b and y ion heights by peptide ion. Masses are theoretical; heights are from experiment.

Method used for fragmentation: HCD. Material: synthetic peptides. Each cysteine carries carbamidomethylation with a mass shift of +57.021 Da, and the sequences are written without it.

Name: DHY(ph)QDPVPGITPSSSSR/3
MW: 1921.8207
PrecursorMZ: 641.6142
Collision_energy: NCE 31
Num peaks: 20
175.119 6 y1
253.093 8 b2
310.654 13 y6^2+
361.177 4 y7^2+
370.108 4 b5^2+
418.634 11 b6^2+
436.215 1 y4
494.757 83 y10^2+
496.123 9 b3
523.247 8 y5
620.300 100 y6
624.181 13 b4
721.348 46 y7
739.208 89 b5
834.432 11 y8
836.261 21 b6
891.453 27 y9
935.329 60 b7
988.506 85 y10
1089.404 4 b9

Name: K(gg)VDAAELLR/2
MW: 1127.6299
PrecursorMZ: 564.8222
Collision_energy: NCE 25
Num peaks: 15
175.119 7 y1
288.203 5 y2
342.214 30 b2
401.287 7 y3
457.241 10 b3
528.278 7 b4
530.330 8 y4
599.315 4 b5
601.367 13 y5
672.404 18 y6
728.357 3 b6
787.431 100 y7
841.441 3 b7
886.499 13 y8
954.525 4 b8

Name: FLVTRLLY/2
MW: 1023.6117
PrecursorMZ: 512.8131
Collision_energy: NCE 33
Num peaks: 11
182.081 7 y1
261.160 20 b2
295.165 1 y2
309.192 2 b5^2+
564.350 3 y4
617.377 5 b5
665.398 31 y5
730.461 7 b6
764.466 100 y6
843.545 6 b7
877.551 14 y7

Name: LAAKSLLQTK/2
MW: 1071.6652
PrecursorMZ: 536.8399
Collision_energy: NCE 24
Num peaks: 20
147.113 21 y1
185.128 30 b2
248.160 33 y2
256.166 16 b3
376.219 6 y3
384.261 12 b4
409.261 14 y7^2+
444.779 100 y8^2+
471.293 10 b5
480.298 55 y9^2+
489.303 12 y4
584.377 6 b6
602.387 13 y5
689.419 91 y6
697.461 20 b7
817.514 29 y7
825.519 18 b8
888.551 42 y8
926.567 12 b9
959.588 4 y9

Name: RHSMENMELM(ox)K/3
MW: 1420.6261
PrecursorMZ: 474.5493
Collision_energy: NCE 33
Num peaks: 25
147.113 22 y1
147.587 15 b2^2+
191.103 51 b3^2+
256.624 19 b4^2+
294.148 19 y2
294.167 34 b2
321.145 44 b5^2+
334.161 4 y5^2+
378.166 66 b6^2+
381.199 100 b3
407.232 42 y3
443.687 11 b7^2+
508.208 17 b8^2+
512.240 53 b4
521.224 2 y8^2+
536.275 41 y4
564.740 1 y9^2+
641.282 44 b5
667.315 24 y5
755.325 54 b6
781.358 23 y6
886.366 6 b7
910.401 9 y7
1015.408 8 b8
1128.492 2 b9

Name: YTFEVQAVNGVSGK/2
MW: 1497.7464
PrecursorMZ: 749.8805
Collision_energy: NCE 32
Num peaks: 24
147.113 7 y1
204.134 19 y2
265.118 52 b2
291.166 80 y3
390.235 11 y4
412.187 12 b3
430.235 3 y9^2+
447.256 40 y5
479.769 4 y10^2+
541.229 38 b4
561.299 83 y6
617.825 1 y12^2+
640.298 6 b5
660.367 58 y7
731.405 100 y8
768.356 2 b6
839.393 4 b7
859.463 96 y9
938.462 1 b8
958.532 80 y10
1087.574 41 y11
1109.526 1 b10
1234.643 38 y12
1335.690 5 y13

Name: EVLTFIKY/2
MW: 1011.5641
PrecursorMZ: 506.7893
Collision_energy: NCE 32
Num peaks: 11
182.081 20 y1
229.118 31 b2
310.176 100 y2
336.192 3 y5^2+
342.202 3 b3
423.260 27 y3
443.250 2 b4
570.329 38 y4
590.318 2 b5
671.376 48 y5
784.460 35 y6

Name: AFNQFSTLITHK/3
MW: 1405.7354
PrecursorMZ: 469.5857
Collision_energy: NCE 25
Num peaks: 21
147.113 4 y1
219.113 26 b2
249.655 3 y4^2+
284.172 7 y2
306.197 4 y5^2+
333.156 3 b3
356.721 4 y6^2+
385.219 18 y3
400.237 4 y7^2+
461.214 5 b4
473.771 10 y8^2+
498.303 25 y4
537.801 12 y9^2+
594.822 100 y10^2+
608.283 4 b5
611.388 12 y5
668.356 22 y11^2+
712.435 13 y6
799.467 21 y7
946.536 26 y8
1074.594 1 y9

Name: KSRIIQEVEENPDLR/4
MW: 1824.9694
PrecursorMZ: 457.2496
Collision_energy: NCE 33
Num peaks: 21
175.119 16 y1
250.645 76 y4^2+
288.203 100 y2
299.705 1 b5^2+
363.735 7 b6^2+
372.235 2 b3
403.230 34 y3
428.256 46 b7^2+
477.790 39 b8^2+
485.319 1 b4
500.283 62 y4
542.311 22 b9^2+
598.404 4 b5
606.833 10 b10^2+
614.326 5 y5
663.854 2 b11^2+
726.462 5 b6
743.368 1 y6
855.505 12 b7
954.573 4 b8
1083.616 2 b9

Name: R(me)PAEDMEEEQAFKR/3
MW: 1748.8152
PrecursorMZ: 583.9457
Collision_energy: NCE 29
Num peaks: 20
175.119 5 y1
325.193 5 y5^2+
357.666 2 b6^2+
389.714 2 y6^2+
422.187 2 b7^2+
450.282 7 y3
454.235 5 y7^2+
486.708 6 b8^2+
521.319 14 y4
551.229 6 b9^2+
583.283 63 b5
584.277 100 y9^2+
649.378 12 y5
714.324 12 b6
778.421 10 y6
843.367 16 b7
907.463 11 y7
972.409 12 b8
1036.506 2 y8
1101.452 6 b9